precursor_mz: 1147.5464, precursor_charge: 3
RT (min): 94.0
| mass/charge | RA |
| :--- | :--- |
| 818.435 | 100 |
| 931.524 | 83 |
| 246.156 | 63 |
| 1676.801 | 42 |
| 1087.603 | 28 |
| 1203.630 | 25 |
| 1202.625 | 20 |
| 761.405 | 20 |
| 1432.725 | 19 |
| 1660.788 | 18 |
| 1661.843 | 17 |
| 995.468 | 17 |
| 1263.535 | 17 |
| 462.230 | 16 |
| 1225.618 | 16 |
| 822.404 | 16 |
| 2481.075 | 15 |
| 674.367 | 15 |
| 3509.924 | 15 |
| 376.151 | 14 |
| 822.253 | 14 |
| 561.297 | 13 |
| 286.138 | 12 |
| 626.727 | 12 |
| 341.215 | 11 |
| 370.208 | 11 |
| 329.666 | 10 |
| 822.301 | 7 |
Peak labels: 246.156: y2 +AR, 462.230: y4 +TD, 561.297: y5 +V, 761.405: y7 +SL, 818.435: y8 +G, 931.524: y9 +L, 1087.603: y11 +GV, 1202.625: y12 +D, 1432.725: y14 +TE, 1676.801: y16 +DE, 1263.535: b10, 1203.630: y12 isotope
Peptide: SKLDQTC[+57.0215]DEWFAGLLDETEDGVLGSLVTDAR
P(correct): 0.90
Alternatives: none in contention
Modified residues: carbamidomethylation on C7
Theoretical neutral mass: 3439.6089 Da
Cleavages seen: 11 of 30
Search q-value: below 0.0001
Protein: SUF system FeS cluster assembly SufBD core domain-containing protein (PTTT1_LOCUS32182, A0A8J9X561)

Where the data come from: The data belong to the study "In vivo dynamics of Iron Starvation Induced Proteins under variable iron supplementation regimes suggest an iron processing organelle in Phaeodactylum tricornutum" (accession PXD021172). Organism of origin: Phaeodactylum tricornutum. Conditions of this sample: material: cells. The peptides come from proteins digested with trypsin. The data come from Q Exactive Plus.